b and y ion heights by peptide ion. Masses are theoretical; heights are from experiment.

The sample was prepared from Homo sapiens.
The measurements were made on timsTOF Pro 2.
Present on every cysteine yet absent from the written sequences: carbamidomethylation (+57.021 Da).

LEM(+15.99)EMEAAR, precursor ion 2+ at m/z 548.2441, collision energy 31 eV
246.156 687 y2
317.193 596 y3
390.169 477 b3
446.236 596 y4
519.212 517 b4
577.276 511 y5
706.319 976 y6
853.354 999 y7
982.397 539 y8

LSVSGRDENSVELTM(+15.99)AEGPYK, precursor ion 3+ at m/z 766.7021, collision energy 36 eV
407.229 826 y3
456.710 597 y8^2+
464.250 748 y4
479.733 926 b9^2+
513.252 999 y9^2+
523.249 859 b10^2+
593.293 374 y5
600.346 469 b6
637.305 854 b12^2+
664.330 882 y6
670.824 709 y12^2+
693.847 614 b13^2+
744.370 597 b14^2+
811.365 871 y7
844.416 508 b8
912.413 536 y8
917.928 547 b17^2+
946.439 307 b18^2+
956.441 754 y17^2+
958.459 524 b9
999.957 686 y18^2+
1025.497 553 y9
1045.491 458 b10
1093.008 725 y20^2+
1144.559 257 b11
1154.540 508 y10
1273.602 340 b12
1386.686 329 b13
1487.734 703 b14

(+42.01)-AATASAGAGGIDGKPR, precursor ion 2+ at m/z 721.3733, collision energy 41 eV
272.172 451 y2
286.140 217 b3
357.177 293 b4
444.209 222 b5
457.288 348 y4
515.246 282 b6
572.267 507 b7
572.315 272 y5
643.305 242 b8
685.399 252 y6
700.326 209 b9
742.421 214 y7
799.442 295 y8
870.479 383 y9
927.501 999 y10
998.538 596 y11
1085.570 457 y12
1156.607 119 y13
1267.628 227 b15

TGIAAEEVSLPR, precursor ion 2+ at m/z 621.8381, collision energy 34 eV
272.160 936 b3
472.288 517 y4
700.399 999 y6
900.479 538 y8
971.504 419 b10
971.516 740 y9

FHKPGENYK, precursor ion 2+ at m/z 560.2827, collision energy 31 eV
285.135 879 b2
310.176 289 y2
413.230 289 b3
424.219 359 y3
707.336 999 y6
810.389 302 b7
835.431 292 y7
972.490 478 y8
973.453 190 b8

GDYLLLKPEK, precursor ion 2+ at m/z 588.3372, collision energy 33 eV
336.119 364 b3
373.208 326 y3
449.203 285 b4
501.303 278 y4
562.287 233 b5
614.387 999 y5
675.371 216 b6
727.471 209 y6
840.555 205 y7

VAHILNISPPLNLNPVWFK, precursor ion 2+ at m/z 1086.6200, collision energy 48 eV
294.181 291 y2
308.172 631 b3
421.256 328 b4
480.261 684 y3
534.340 450 b5
648.383 537 b6
676.382 311 y5
761.467 999 b7
790.425 319 y6
848.499 225 b8
1017.552 254 y8
1227.688 553 y10
1324.741 393 y11
1382.815 311 b13
1411.773 90 y12

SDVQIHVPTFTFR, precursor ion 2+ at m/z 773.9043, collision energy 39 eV
430.193 999 b4
680.336 528 b6
768.404 507 y6
779.405 420 b7
867.472 302 y7
1004.531 615 y8
1117.615 246 y9

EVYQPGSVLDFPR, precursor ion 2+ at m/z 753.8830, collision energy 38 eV
392.182 442 b3
419.240 712 y3
520.240 953 b4
534.267 678 y4
647.351 333 y5
746.420 368 y6
890.473 620 y8
987.526 999 y9
1115.584 723 y10
1278.648 276 y11

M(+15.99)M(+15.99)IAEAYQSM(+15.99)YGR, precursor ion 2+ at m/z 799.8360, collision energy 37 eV
295.078 999 b2
408.162 670 b3
479.199 353 b4
608.242 517 b5
629.271 540 y5
679.279 429 b6
757.330 546 y6
920.393 341 y7
991.430 411 y8
1120.473 423 y9
1191.510 511 y10

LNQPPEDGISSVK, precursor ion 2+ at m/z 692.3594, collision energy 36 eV
356.193 999 b3
453.246 413 b4
590.351 485 y6
705.378 443 y7
794.368 341 b7
834.420 325 y8
931.473 249 y9
1028.526 881 y10
1156.584 118 y11